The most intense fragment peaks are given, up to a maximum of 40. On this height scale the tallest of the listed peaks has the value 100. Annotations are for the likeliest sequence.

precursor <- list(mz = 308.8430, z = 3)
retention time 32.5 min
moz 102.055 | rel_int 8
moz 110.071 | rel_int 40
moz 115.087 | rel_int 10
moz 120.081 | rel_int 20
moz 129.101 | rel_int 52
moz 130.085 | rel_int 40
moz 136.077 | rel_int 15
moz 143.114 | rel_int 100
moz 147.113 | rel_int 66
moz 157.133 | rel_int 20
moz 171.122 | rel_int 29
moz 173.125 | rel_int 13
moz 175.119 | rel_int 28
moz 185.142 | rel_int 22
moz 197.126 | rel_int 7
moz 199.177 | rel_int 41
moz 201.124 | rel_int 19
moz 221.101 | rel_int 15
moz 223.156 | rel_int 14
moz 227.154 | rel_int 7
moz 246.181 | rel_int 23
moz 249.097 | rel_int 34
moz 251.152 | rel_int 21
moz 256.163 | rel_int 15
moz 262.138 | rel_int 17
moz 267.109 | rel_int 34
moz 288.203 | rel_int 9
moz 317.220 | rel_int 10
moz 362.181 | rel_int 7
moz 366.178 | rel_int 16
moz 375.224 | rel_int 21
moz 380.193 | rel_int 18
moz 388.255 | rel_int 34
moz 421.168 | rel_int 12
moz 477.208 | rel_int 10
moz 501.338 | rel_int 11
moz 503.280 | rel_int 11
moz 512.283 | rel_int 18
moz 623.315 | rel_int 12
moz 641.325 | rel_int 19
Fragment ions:
147.113: y1 +K
262.138: y2 +D
375.224: y3 +L
512.283: y4 +H
641.325: y5 +E
129.101: y1-H2O
130.085: y1-NH3
623.315: y5-H2O
157.133: a2
362.181: internal EHL-H2O
366.178: internal VEH
380.193: internal EHL
102.055: immonium E
110.071: immonium H
Best candidate: IAVEHLDK
Chance of being right: 99%
Other possibilities: none in contention
PTMs: none; Molecular formula: C41H69N11O13; Monoisotopic mass: 923.5076 Da; Explained intensity: 39%; Bonds covered: 5 of 7; Organism: Gallus gallus

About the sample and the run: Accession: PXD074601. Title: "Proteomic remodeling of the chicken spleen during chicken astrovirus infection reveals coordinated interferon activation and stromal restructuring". Sample species: Gallus gallus. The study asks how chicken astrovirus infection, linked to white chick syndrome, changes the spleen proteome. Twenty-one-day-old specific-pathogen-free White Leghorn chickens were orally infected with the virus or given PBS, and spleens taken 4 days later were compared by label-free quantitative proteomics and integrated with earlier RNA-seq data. Digestion: trypsin. Instrument of acquisition: Q Exactive.